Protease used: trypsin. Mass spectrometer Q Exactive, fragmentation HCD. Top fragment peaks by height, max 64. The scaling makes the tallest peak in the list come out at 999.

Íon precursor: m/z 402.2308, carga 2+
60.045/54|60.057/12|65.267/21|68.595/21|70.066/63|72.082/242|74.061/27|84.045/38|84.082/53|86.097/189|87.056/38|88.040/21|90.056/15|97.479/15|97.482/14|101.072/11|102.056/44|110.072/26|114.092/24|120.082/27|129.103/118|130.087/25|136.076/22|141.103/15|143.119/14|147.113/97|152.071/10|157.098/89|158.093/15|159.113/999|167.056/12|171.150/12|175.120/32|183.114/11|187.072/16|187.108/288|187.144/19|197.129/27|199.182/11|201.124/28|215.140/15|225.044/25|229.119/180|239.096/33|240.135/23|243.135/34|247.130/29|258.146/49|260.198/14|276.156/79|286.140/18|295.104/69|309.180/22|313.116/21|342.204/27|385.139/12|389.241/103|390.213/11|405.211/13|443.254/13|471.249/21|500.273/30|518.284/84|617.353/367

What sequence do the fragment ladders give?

The precursor at m/z 402.2308, charge 2+, has a neutral mass of 802.447 Da.

Start at 19.018 (water plus a proton) and follow the y series from the C-terminus:
y1 147.113: +128.095 = K
y2 276.156: +129.043 = E
y3 389.241: +113.085 = L/I
y4 518.284: +129.043 = E
y5 617.353: +99.069 = V
Going from the last y ion to the whole peptide (MH+): 186.10 = a gap that could be S + V

Sequence with mass gaps: <186.10>VELEK. L is written for L/I.

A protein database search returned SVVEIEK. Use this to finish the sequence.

SV weighs 186.100, for the gap of 186.10.
Peptide mass: 802.444 Da (calculated).

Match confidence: high
Fragment matches: a1 = 60.045 | immonium V = 72.082 | immonium E-H2O = 84.045 | immonium K-NH3 = 84.082 | immonium L/I = 86.097 | immonium E = 102.056 | y1-H2O = 129.103 | y1-NH3 = 130.087 | y1 = 147.113 | a2 = 159.113 | b2 = 187.108 | internal-VE-CO = 201.124 | internal-EI-CO = 215.140 | internal-VE = 229.119 | internal-EI = 243.135 | y2-H2O = 258.146 | y2 = 276.156 | y5²⁺ = 309.180 | internal-VEI = 342.204 | y3 = 389.241 | internal-VEIE = 471.249 | y4-H2O = 500.273 | y4 = 518.284 | y5 = 617.353